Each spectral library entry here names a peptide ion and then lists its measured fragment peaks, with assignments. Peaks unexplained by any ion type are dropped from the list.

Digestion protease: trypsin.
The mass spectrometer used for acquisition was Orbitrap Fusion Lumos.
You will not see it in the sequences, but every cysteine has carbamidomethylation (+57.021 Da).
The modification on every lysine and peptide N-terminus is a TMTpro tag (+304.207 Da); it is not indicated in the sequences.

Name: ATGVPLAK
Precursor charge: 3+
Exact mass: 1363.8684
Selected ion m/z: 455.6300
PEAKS
183.149 286 PL-CO internal
211.144 151 PL internal
282.181 29 PLA internal
305.214 56 tag ion
348.255 32 a1
366.750 134 y4++
376.251 121 b1
451.319 410 y1
459.288 26 b2-H2O
477.298 119 b2
506.324 34 a3
516.309 64 b3-H2O
522.356 1000 y2
534.319 924 b3
605.393 415 a4
615.378 12 b4-H2O
633.388 842 b4
635.440 367 y3
732.492 127 y4
$$$$
Certainty: very strong, 99%

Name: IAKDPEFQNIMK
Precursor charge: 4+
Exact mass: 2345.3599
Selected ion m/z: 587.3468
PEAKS
120.081 217 immonium F
227.102 41 PE internal
276.134 64 FQ internal
305.214 62 tag ion
390.304 33 a1
418.298 102 b1
451.320 474 y1
461.323 177 b3++
489.334 36 b2
518.835 986 b4++
567.362 59 b5++
582.360 671 y2
619.370 43 AKD internal
631.883 1000 b6++
695.444 95 y3
705.417 249 b7++
769.447 159 b8++
809.490 72 y4
826.468 164 b9++
$$$$
Certainty: very strong, 99%